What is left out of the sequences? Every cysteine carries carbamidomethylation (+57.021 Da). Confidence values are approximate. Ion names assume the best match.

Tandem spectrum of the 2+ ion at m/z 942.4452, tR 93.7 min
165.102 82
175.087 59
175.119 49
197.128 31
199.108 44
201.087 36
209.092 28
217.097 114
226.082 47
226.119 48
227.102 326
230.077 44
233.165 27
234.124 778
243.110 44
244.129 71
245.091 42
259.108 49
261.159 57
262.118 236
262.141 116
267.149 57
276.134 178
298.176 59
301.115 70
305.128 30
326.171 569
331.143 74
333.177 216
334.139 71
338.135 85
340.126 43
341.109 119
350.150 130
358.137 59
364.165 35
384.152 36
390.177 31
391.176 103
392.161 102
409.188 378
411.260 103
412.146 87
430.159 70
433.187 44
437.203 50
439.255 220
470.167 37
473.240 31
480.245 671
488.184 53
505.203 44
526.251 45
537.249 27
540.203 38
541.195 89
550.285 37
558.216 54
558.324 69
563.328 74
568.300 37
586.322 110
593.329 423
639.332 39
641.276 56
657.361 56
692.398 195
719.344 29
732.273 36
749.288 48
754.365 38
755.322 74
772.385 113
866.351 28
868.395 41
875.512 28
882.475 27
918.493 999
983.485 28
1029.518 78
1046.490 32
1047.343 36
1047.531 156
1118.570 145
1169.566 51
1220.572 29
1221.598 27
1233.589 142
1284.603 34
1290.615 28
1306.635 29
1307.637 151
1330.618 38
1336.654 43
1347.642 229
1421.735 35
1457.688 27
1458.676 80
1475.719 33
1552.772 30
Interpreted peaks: y2 (262.141), y3 (333.177), y4 (480.245), y5 (593.329), y6 (692.398), y8 (918.493), y9 (1047.531), y10 (1118.570), y11 (1233.589), y12 (1347.642), y13 (1475.719), b2 (262.118), b3 (409.188), b4 (537.249), y2-H2O (244.129), y9-H2O (1029.518), y12-NH3 (1330.618), y13-H2O (1457.688), y13-NH3 (1458.676), b2-NH3 (245.091), b3-H2O (391.176), b3-NH3 (392.161), b6-NH3 (749.288), a2 (234.124), int(EP-CO) (199.108), int(AE) (201.087), int(EP-H2O) (209.092), int(EP) (227.102), int(ND) (230.077), int(IF-CO) (233.165), int(QN) (243.110), int(IF) (261.159), int(FQ) (276.134), int(NDA) (301.115), int(PEV) (326.171), int(FAD) (334.139), int(QND) (358.137), int(FQN) (390.177), int(NDAE) (430.159), int(PEVI) (439.255), int(FQND) (505.203), int(PEVIF) (586.322), int(PEVIFA) (657.361)
Proposed sequence: NFFQNDAEPEVIFADK
Reliability: very strong, 99%
Modifications: none
Formula: C86H122N20O28
Precursor error: +1.1 ppm
Matched intensity: 71%
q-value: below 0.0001
Protein match: FAD-binding PCMH-type domain-containing protein (g.35130, A0A1B6GZG4)
Residues the ladder does not order: N1-F2, P9-E10, D15-K16

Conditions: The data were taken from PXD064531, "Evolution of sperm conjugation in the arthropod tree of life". The sample: organism: Cuerna striata; material: spermatostyles (pooled from several males); extract: SDS-PAGE gel slice, in-gel tryptic digest; fraction: gel slice 2. Proteins were proteolysed with trypsin. The peptides were measured on Orbitrap Fusion Lumos.